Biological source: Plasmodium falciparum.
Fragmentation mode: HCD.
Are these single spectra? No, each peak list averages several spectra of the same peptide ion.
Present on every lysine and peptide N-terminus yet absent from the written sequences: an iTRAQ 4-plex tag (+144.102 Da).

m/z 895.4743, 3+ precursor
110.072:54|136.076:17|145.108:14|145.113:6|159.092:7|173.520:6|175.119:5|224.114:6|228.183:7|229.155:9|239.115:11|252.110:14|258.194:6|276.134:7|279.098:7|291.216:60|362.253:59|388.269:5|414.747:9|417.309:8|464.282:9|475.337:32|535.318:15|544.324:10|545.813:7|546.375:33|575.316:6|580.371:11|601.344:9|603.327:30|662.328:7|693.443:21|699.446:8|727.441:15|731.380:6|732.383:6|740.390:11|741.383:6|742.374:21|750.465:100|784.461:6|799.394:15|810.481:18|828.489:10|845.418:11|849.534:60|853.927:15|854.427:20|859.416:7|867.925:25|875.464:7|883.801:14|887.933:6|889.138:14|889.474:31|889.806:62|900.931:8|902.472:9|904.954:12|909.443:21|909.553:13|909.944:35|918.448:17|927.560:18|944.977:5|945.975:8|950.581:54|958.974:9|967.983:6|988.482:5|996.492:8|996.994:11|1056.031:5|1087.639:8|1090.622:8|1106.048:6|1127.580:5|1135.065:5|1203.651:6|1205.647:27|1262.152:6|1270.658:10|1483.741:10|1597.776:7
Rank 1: KYFTVYDYDNHTVGFALAK [0.99]
Modified residues: only the fixed ones; Chemical formula: C119[13C]9H186N27[15N]3O33; Protein: Plasmepsin III (PMIII, Q8IM15); Residues: 431-449; Protein's organism: Plasmodium falciparum; Residues the ladder does not order: Y8-D9
Explained peaks: 291.216 (y1), 362.253 (y2), 475.337 (y3), 546.375 (y4), 693.443 (y5), 750.465 (y6), 849.534 (y7), 950.581 (y8), 1087.639 (y9), 544.324 (y9(2+)), 601.344 (y10(2+)), 740.390 (y12(2+)), 417.309 (b1), 580.371 (b2), 727.441 (b3), 828.489 (b4), 414.747 (b4(2+)), 927.560 (b5), 464.282 (b5(2+)), 1090.622 (b6), 545.813 (b6(2+)), 1205.647 (b7), 603.327 (b7(2+)), 1483.741 (b9), 742.374 (b9(2+)), 1597.776 (b10), 799.394 (b10(2+)), 867.925 (b11(2+)), 918.448 (b12(2+)), 967.983 (b13(2+)), 996.492 (b14(2+)), 535.318 (y9-H2O(2+)), 731.380 (y12-H2O(2+)), 810.481 (b4-H2O), 909.553 (b5-H2O), 859.416 (b11-NH3(2+)), 909.443 (b12-H2O(2+)), 958.974 (b13-H2O(2+)), 699.446 (a3), 889.474 (precursor-H2O(3+)), 889.806 (precursor-NH3(3+)), 224.114 (internal NH-CO), 239.115 (internal HT), 252.110 (internal NH), 276.134 (internal GFA), 279.098 (internal YD), 110.072 (H immonium), 136.076 (Y immonium), 145.108 (cleaved tag), 909.944 (b12-H2O(2+) isotope), 996.994 (b14(2+) isotope)